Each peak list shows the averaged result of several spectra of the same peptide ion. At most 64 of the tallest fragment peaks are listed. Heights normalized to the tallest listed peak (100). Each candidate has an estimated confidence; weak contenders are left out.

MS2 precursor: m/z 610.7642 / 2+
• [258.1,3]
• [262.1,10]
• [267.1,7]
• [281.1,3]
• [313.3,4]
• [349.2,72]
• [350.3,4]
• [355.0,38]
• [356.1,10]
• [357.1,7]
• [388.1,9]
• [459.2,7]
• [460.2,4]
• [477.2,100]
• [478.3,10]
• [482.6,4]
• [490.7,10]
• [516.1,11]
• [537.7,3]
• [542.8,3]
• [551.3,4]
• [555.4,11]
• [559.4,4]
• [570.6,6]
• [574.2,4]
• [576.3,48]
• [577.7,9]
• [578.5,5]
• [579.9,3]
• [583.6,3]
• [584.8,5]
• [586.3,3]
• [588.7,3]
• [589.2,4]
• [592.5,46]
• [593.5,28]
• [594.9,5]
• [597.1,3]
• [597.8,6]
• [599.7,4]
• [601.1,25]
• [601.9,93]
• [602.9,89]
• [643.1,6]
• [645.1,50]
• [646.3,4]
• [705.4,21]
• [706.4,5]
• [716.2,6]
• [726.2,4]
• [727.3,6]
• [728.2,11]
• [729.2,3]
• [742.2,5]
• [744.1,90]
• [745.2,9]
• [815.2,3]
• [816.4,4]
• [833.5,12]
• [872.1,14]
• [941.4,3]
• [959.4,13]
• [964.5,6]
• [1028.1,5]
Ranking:
- Q[Gln->pyro-Glu]EM[Oxidation]QEVQSSR	confident, 99%
PTMs: cyclisation to pyroglutamate on Q1 and oxidation on M3 | Calculated mass: 1219.5139 Da | Taxon: Rattus norvegicus | Residues whose order the peaks leave open: S9-R10
Fragment ions:
• [258.1,3] unknown
• [262.1,10] y2
• [267.1,7] unknown
• [281.1,3] unknown
• [313.3,4] unknown
• [349.2,72] y3
• [350.3,4] y3 13C
• [355.0,38] unknown
• [356.1,10] unknown
• [357.1,7] unknown
• [388.1,9] b3
• [459.2,7] y4-H2O
• [460.2,4] unknown
• [477.2,100] y4
• [478.3,10] y4 13C
• [482.6,4] unknown
• [490.7,10] y8^2
• [516.1,11] b4
• [537.7,3] unknown
• [542.8,3] unknown
• [551.3,4] unknown
• [555.4,11] y9^2
• [559.4,4] unknown
• [570.6,6] unknown
• [574.2,4] unknown
• [576.3,48] y5
• [577.7,9] unknown
• [578.5,5] unknown
• [579.9,3] unknown
• [583.6,3] unknown
• [584.8,5] unknown
• [586.3,3] unknown
• [588.7,3] unknown
• [589.2,4] unknown
• [592.5,46] unknown
• [593.5,28] unknown
• [594.9,5] unknown
• [597.1,3] unknown
• [597.8,6] unknown
• [599.7,4] unknown
• [601.1,25] unknown
• [601.9,93] precursor-H2O^2
• [602.9,89] unknown
• [643.1,6] unknown
• [645.1,50] b5
• [646.3,4] unknown
• [705.4,21] y6
• [706.4,5] y6 13C
• [716.2,6] unknown
• [726.2,4] b6-H2O
• [727.3,6] b6-NH3
• [728.2,11] unknown
• [729.2,3] unknown
• [742.2,5] unknown
• [744.1,90] unknown
• [745.2,9] unknown
• [815.2,3] unknown
• [816.4,4] y7-NH3
• [833.5,12] y7
• [872.1,14] unknown
• [941.4,3] b8-H2O
• [959.4,13] b8
• [964.5,6] unknown
• [1028.1,5] unknown

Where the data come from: This one is from Rattus norvegicus. Dissociation method: CID. Fragment masses are of low resolution, good to about 0.5 m/z.